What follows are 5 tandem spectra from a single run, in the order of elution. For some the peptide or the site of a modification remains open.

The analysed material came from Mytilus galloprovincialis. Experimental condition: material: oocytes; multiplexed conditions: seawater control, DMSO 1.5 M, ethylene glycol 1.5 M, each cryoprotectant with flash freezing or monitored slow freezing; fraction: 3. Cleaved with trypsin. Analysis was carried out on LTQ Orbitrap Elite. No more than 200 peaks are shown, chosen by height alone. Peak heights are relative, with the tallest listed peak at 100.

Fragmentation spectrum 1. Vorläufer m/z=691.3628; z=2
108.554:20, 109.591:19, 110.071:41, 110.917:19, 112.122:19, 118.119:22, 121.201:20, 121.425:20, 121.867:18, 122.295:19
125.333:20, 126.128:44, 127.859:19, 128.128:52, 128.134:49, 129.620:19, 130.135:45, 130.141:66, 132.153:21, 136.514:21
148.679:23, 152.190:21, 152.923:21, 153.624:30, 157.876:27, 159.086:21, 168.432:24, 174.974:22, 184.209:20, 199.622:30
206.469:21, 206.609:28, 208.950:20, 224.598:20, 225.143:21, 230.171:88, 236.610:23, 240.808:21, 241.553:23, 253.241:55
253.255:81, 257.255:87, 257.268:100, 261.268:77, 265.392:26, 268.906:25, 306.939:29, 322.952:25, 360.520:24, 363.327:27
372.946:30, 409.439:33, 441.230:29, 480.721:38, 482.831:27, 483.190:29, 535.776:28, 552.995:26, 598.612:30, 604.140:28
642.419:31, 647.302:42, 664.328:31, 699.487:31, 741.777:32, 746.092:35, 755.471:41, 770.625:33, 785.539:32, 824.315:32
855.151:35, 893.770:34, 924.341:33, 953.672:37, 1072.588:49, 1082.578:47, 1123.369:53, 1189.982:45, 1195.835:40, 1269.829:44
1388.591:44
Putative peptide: unassigned

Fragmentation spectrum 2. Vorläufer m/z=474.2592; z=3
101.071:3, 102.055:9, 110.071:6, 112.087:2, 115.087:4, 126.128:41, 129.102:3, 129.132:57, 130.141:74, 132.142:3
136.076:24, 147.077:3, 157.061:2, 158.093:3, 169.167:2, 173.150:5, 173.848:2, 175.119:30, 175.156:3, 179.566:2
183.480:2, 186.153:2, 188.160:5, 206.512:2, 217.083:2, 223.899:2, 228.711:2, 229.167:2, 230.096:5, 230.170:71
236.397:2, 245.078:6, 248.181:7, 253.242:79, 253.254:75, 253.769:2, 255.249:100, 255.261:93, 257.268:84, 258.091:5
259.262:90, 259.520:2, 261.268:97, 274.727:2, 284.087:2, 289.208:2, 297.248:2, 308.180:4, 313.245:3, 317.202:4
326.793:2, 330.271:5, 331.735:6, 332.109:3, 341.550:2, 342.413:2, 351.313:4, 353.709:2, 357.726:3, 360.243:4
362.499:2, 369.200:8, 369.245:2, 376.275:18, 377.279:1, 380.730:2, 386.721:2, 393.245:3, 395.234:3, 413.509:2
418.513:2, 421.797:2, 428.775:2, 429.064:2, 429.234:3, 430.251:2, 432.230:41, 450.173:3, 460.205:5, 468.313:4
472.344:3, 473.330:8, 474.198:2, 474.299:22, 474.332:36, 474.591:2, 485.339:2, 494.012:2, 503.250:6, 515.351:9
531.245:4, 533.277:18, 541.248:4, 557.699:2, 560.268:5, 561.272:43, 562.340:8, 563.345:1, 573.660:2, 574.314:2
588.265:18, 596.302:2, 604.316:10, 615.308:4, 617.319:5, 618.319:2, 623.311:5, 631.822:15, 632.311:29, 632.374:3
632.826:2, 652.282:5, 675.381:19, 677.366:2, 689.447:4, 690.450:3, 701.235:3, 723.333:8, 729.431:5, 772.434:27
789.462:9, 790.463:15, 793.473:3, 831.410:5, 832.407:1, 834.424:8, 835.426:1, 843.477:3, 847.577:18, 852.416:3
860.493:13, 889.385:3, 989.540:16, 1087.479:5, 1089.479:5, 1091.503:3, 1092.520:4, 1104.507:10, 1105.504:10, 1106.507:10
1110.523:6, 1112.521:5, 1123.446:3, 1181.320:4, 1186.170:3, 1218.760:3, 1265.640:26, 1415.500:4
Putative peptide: [+229.1629]-SDEAPC[+57.0215]K[+229.1629]R
Estimated confidence: probable
Close rivals: nothing close
Modifications: a TMT 6/10/11-plex tag on the N-terminus, carbamidomethylation on C6 and a TMT 6/10/11-plex tag on K7 | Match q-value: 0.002
Peak identities:
  130.141 reporter
  230.170 whole tag
  129.132 reporter
  561.272 b3
  432.230 b2
  126.128 reporter
  175.119 y1
  632.311 b4
  772.434 y4-NH3
  675.381 y3-NH3
  533.277 a3
  989.540 y6
  860.493 y5
  604.316 a4
  515.351 y2-NH3
  102.055 imm E
  789.462 y4
  317.202 b1
  158.093 y1-NH3
  889.385 b6
  843.477 y5-NH3
  395.234 y4++
  112.087 imm R-NH3
  386.721 y4-NH3++
  289.208 a1

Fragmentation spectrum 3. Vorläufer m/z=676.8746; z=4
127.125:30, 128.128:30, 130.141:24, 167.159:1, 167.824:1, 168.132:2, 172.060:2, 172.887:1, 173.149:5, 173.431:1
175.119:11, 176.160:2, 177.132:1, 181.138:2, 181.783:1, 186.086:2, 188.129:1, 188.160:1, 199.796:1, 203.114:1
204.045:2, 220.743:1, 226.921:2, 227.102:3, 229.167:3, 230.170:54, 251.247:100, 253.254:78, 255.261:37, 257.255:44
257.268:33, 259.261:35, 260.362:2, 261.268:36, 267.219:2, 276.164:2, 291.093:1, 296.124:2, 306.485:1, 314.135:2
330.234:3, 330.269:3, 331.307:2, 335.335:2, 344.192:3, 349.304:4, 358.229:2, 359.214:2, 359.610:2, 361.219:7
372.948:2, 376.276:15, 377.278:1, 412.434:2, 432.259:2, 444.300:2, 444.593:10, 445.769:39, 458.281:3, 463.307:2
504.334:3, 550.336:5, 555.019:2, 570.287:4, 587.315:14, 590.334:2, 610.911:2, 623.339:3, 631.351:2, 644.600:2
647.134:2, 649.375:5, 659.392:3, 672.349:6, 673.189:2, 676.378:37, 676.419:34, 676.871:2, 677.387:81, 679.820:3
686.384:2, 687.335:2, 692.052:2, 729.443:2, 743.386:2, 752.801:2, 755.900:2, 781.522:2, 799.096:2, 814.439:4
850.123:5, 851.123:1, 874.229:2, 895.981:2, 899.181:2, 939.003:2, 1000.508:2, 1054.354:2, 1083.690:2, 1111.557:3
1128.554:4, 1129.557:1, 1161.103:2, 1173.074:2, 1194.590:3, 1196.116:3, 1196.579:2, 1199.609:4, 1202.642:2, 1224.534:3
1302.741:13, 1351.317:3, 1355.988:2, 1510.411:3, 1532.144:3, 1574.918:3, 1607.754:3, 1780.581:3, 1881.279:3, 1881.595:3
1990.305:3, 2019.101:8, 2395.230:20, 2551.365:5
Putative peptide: none found

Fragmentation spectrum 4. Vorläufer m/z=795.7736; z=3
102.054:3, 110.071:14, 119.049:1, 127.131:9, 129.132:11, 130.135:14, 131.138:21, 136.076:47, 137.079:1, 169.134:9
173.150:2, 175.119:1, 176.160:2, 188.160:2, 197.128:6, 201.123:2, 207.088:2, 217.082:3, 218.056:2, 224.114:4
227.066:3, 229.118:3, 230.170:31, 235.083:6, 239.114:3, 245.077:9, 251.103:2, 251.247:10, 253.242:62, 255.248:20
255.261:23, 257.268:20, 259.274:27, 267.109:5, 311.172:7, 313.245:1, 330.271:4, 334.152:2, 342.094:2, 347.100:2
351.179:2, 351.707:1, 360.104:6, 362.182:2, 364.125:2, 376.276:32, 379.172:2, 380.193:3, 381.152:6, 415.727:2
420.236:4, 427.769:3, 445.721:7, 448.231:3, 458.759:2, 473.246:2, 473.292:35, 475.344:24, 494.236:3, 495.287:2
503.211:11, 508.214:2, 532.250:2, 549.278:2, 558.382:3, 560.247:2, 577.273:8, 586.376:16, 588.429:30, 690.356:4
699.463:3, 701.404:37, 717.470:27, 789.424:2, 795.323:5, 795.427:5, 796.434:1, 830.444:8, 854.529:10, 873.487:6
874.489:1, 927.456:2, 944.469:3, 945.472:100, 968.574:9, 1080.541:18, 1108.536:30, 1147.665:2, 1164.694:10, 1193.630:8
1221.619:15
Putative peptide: none found

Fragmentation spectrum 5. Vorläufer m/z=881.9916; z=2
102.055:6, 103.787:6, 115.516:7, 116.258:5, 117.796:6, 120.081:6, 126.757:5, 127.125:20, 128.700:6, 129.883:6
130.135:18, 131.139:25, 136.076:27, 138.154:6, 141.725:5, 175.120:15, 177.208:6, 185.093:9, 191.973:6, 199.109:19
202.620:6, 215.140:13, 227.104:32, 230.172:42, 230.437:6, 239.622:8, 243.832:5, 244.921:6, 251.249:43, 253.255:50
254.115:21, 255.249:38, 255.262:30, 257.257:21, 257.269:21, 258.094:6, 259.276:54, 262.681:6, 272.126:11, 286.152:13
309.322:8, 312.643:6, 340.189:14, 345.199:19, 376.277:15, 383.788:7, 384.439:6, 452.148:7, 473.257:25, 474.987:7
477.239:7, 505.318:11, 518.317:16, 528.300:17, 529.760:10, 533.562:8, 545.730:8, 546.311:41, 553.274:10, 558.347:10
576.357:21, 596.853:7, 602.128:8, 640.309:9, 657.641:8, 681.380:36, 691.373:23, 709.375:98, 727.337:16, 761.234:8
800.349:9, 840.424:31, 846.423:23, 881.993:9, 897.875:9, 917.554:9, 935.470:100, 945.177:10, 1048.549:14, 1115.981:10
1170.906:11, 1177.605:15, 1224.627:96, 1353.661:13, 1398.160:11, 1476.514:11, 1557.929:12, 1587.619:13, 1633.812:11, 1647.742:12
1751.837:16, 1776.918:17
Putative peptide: [+229.1629]-DQIMEIIDAEK[+229.1629]
Estimated confidence: likely
Close rivals: nothing close
Peak identities:
  230.172 whole tag
  473.257 b2
  131.139 reporter
  846.423 b5
  576.357 y3
  127.125 reporter
  345.199 b1
  130.135 reporter
  376.277 y1
  505.318 y2
  558.347 a3
  917.554 y6
  881.993 prec++
  102.055 imm E